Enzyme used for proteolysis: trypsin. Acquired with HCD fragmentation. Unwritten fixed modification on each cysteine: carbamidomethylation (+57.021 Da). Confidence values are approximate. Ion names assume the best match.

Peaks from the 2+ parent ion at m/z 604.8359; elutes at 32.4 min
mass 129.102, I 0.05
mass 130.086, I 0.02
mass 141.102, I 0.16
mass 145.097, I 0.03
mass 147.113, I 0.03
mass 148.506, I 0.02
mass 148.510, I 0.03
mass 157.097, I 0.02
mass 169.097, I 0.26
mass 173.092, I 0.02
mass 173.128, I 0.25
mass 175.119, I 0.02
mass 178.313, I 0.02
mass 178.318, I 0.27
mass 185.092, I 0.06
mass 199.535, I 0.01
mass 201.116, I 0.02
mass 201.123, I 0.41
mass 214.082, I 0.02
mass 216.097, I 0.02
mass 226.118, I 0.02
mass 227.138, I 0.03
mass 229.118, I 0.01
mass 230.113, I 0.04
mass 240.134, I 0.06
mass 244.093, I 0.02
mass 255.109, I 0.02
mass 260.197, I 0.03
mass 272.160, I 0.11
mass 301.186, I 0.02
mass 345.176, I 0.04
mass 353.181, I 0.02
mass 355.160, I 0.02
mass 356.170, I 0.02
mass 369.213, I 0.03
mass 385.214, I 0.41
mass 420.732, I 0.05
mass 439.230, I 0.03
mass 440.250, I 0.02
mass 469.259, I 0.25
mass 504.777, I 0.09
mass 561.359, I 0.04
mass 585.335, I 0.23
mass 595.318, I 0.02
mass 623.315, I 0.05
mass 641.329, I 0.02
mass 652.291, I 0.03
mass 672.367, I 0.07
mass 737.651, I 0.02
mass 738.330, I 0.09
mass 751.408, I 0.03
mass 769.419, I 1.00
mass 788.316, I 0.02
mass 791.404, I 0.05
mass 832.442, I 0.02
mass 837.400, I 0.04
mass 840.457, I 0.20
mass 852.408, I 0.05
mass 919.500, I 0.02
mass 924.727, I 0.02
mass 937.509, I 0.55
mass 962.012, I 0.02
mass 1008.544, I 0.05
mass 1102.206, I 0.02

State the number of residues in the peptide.
The peptide is 12 residues long.

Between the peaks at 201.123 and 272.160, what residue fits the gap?
The gap equals 71.037 and corresponds to alanine (A), which has a residue mass of 71.037.

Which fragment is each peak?
769.419 -> y7, 937.509 -> y9, 385.214 -> y7 2+, 201.123 -> b2, 169.097 -> int(AP), 469.259 -> y9 2+, 173.128 -> a2, 585.335 -> y5, 840.457 -> y8, 141.102 -> int(AP-CO), 272.160 -> b3, 504.777 -> y10 2+, 672.367 -> y6, 185.092 -> int(PS), 240.134 -> int(APA), 1008.544 -> y10, 129.102 -> y1-H2O, 623.315 -> int(PSPQNV), 420.732 -> y8 2+, 147.113 -> y1, 369.213 -> b4, 751.408 -> y7-H2O, 439.230 -> int(PQNV), 440.250 -> b5, 919.500 -> y9-H2O, 226.118 -> int(PQ), 157.097 -> int(PS-CO), 353.181 -> int(PAPS), 130.086 -> y1-NH3

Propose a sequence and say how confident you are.
SLAPAPSPQNVK
Probability correct: 0.99

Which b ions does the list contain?
b2, b3, b4 and b5.

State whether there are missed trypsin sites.
The peptide contains none.

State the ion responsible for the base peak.
m/z 769.419 is y7: the last 7 residues (PSPQNVK), charge 1+.

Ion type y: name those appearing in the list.
y1, y5, y6, y7, y8, y9 and y10.